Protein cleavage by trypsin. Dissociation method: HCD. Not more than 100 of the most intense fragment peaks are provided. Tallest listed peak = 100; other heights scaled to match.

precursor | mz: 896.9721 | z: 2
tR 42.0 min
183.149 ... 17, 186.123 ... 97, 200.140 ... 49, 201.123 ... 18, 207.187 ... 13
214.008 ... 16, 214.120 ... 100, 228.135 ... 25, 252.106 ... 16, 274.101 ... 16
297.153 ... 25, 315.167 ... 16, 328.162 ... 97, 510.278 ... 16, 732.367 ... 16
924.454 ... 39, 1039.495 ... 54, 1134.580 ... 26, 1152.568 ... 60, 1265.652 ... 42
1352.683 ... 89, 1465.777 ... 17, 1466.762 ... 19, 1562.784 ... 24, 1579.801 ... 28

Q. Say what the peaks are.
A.
m/z 924.454: y_7
m/z 1039.495: y_8
m/z 1152.568: y_9
m/z 1265.652: y_10
m/z 1352.683: y_11
m/z 1465.777: y_12
m/z 1579.801: y_13
m/z 214.120: b_2
m/z 328.162: b_3
m/z 1134.580: y_9-H2O
m/z 1562.784: y_13-NH3
m/z 186.123: a_2
m/z 200.140: NI-CO internal
m/z 201.123: IS internal
m/z 228.135: NI internal
m/z 297.153: NIS-H2O internal
m/z 315.167: NIS internal

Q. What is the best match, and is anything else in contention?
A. NVNISLLDC(+57.02)LNNYIK, probability 99%